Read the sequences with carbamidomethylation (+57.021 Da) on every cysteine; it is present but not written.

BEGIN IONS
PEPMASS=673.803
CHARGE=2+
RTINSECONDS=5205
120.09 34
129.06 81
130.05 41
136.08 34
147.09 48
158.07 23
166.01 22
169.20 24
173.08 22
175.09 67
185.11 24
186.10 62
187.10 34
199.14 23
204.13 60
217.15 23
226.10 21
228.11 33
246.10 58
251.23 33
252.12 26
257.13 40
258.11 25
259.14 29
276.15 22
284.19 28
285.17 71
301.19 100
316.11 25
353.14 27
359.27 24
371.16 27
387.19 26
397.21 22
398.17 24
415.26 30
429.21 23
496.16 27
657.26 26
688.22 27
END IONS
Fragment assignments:
Imm-F	120.09
y1-H2O+	129.06
y1+	147.09
y2-H2O+	186.10
y2+	204.13
b2-H2O+	228.11
b2+	246.10
y3-NH3+	284.19
y3+	301.19
b3+	359.27
y4-H2O+	397.21
y4-NH3+	398.17
y4+	415.26
b4+	496.16
Candidate sequences:
#1 (+43.01)-AMLHFCENPGK (85%)
Modified residues: carbamylation on the N-terminus
Chemical formula: C57H87N17O17S2
Matched intensity: 45%
Cleavages seen: 7 of 10
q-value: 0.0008
Neutral mass: 1345.591 Da
Order taken from the database: A1-M2, F5-E7

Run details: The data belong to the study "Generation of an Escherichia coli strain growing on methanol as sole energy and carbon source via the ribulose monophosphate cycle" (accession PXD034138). The sample under study is from Escherichia coli. The study compares the proteome of an ancestral methanol-dependent Escherichia coli strain (BW25113 ΔfrmA ΔtpiA expressing mdh, hps and phi) grown on methanol plus pyruvate with that of an evolved synthetic methylotroph grown on methanol alone. Five biological replicate cultures per strain were harvested at mid-exponential phase and analysed by label-free proteomics. Sample details: material: cells. The enzyme used for digestion was trypsin. Mass spectrometer used: Orbitrap Fusion Lumos. Expect fragment mass errors of up to 0.5 m/z.